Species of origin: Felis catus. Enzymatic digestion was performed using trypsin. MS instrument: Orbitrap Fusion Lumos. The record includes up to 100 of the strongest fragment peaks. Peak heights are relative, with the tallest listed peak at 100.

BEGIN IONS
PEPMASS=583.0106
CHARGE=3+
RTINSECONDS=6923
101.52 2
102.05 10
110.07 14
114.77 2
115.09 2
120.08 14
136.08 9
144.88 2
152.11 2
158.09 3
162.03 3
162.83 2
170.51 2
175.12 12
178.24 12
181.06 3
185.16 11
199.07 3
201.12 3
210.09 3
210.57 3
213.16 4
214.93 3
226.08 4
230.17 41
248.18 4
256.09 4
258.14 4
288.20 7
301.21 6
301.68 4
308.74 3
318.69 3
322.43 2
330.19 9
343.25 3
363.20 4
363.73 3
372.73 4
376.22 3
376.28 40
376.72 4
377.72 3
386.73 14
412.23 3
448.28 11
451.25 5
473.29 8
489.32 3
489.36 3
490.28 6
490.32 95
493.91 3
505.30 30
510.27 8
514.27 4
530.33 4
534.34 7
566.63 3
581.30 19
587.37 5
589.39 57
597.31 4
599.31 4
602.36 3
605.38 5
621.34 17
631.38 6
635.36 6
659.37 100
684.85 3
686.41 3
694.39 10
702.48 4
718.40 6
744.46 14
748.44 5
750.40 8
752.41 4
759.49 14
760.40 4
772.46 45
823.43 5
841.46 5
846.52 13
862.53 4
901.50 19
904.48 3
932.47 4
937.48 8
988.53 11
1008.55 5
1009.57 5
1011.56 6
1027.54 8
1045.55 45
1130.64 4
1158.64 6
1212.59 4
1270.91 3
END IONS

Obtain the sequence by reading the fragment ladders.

The neutral mass calculated from the precursor m/z 583.0106 and charge 3+ is 1746.010 Da.

y series read C-terminus first; origin at water plus a proton (19.018):
y1 376.28: +357.26 = K(+229.16)
y2 490.32: +114.04 = N
y3 589.39: +99.07 = V
y4 702.48: +113.09 = L/I
y5 759.49: +57.01 = G
y6 846.52: +87.03 = S
Interval from the last y ion to the full peptide (MH+): 900.50 = a gap (residues unknown)

b ladder, read from the N-terminal end, beginning with a proton (1.007):
b1 301.21: +300.20 = A with the terminal +229.16
b2 448.28: +147.07 = F
b3 505.30: +57.02 = G
b4 602.36: +97.06 = P
b5 659.37: +57.01 = G
b6 772.46: +113.09 = L/I
b7 901.50: +129.04 = E
b8 988.53: +87.03 = S
b9 1045.55: +57.02 = G
b10 1158.64: +113.09 = L/I
Whole peptide (MH+, less water) minus the last b ion: 570.37 = a gap (residues unknown)

So the match is [TMT6plex]-AFGPGLESGLVNK[TMT6plex], and its mass works out to 1746.008 Da. Telling L from I takes more than these masses.

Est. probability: 99%
Peak labels: y1 (376.28), y2 (490.32), y3 (589.39), y4 (702.48), y5 (759.49), y6 (846.52), b1 (301.21), b2 (448.28), b3 (505.30), b4 (602.36), b5 (659.37), b6 (772.46), b7 (901.50), b8 (988.53), b9 (1045.55), b10 (1158.64), y2-NH3 (473.29), b9-H2O (1027.54), a5 (631.38), a6 (744.46), a10 (1130.64), int LV-CO (185.16), int LV (213.16), int SGL (258.14), immonium E (102.05), immonium F (120.08), tag ion (230.17)